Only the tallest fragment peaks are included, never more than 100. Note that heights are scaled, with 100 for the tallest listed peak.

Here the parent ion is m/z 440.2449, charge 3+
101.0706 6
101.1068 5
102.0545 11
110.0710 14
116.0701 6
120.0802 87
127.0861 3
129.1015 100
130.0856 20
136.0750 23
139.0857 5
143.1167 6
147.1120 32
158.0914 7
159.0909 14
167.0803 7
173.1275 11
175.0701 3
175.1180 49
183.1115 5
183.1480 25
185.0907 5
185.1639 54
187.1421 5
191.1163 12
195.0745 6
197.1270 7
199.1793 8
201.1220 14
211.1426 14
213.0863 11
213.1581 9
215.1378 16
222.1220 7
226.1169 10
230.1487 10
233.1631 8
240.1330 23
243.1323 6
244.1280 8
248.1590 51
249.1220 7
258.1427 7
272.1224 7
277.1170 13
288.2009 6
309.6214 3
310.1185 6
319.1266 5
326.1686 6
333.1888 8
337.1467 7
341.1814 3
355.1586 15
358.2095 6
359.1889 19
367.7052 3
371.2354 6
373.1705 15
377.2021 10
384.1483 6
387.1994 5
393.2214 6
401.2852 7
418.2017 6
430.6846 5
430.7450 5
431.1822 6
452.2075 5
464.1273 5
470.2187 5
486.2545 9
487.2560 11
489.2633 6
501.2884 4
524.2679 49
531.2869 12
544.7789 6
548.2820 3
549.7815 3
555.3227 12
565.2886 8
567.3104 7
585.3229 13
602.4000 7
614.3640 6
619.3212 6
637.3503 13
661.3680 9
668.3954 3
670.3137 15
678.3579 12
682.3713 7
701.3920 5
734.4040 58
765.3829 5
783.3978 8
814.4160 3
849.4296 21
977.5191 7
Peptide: VIEKDPLFETK - 99%
Formula: C61H99N13O19 | Precursor error: -3.9 ppm | Bond coverage: 9 of 10 | Protein match: PARP (MEDL_31155, A0A8S3S6V7) | Residues: 297-307 | Taxon: Mytilus edulis | Order taken from the database: V1-I2
Fragment annotation: 129.1015 = y1-H2O; 120.0802 = imm F; 734.4040 = y6; 185.1639 = a2; 248.1590 = y2; 524.2679 = y4; 147.1120 = y1; 849.4296 = y7; 130.0856 = y1-NH3; 359.1889 = y3-H2O; 373.1705 = int(EKD); 355.1586 = int(EKD-H2O); 585.3229 = b5; 637.3503 = y5; 102.0545 = imm E; 377.2021 = y3; 230.1487 = y2-H2O; 213.1581 = b2; 486.2545 = int(IEKD); 682.3713 = b6; 567.3104 = b5-H2O; 977.5191 = y8; 116.0701 = y2-NH3²⁺; 489.2633 = y8²⁺; 358.2095 = int(PLF); 544.7789 = y9-H2O²⁺; 326.1686 = int(DPL); 470.2187 = int(EKDP); 101.1068 = imm K; 367.7052 = y6²⁺; 341.1814 = int(KDP)

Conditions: The sample analysed here came from Mytilus edulis. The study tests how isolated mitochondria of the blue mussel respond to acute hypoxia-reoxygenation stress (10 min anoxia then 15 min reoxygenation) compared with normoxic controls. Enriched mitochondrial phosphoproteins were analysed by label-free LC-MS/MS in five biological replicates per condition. Sample details: material: digestive gland mitochondria; extract: phosphoprotein enrichment; treatment: normoxic control. enzyme=trypsin. The mass spectrometer used for acquisition was Q Exactive.